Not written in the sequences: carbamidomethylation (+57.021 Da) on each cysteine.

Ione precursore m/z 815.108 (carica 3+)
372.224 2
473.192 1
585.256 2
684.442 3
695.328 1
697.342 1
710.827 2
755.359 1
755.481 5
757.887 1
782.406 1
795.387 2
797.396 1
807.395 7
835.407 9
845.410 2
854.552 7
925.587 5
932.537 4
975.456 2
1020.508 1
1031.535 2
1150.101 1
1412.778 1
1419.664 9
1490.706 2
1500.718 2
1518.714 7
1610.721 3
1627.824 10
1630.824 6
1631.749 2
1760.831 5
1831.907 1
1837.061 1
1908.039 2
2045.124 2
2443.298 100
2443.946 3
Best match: AQAQHAEVPVSADDVAVAAIKPQK
How sure: 90%
PTMs: none
Calculated monoisotopic mass: 2442.2867 Da
Explained intensity: 73%
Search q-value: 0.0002
Peptide ends: one end was not made by the enzyme
Order taken from the database: A1-Q4, A6-V8, P9-V10, S11-D14, A19-K21, P22-K24
Matched peaks:
372.224	y3
585.256	PVSADD internal
684.442	y6
755.481	y7
795.387	b16²⁺
835.407	b8
854.552	y8
925.587	y9
1031.535	b10
1412.778	y14
1419.664	b14
1500.718	b15-H2O
1518.714	b15
1908.039	y19
2045.124	y20
2443.298	p

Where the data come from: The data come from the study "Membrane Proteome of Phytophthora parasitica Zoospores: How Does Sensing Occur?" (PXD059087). The material is from Phytophthora nicotianae. Recorded for this sample: material: zoospore flagella membrane fraction; time: zoospore stage; medium: V8 liquid medium, then 2% water agar for 7 days, zoospores released in water; extract: membrane-enriched (Mem-PER), SDS-PAGE gel band in-gel tryptic digest. Peptides were produced with trypsin as the protease. Instrument of acquisition: timsTOF Pro.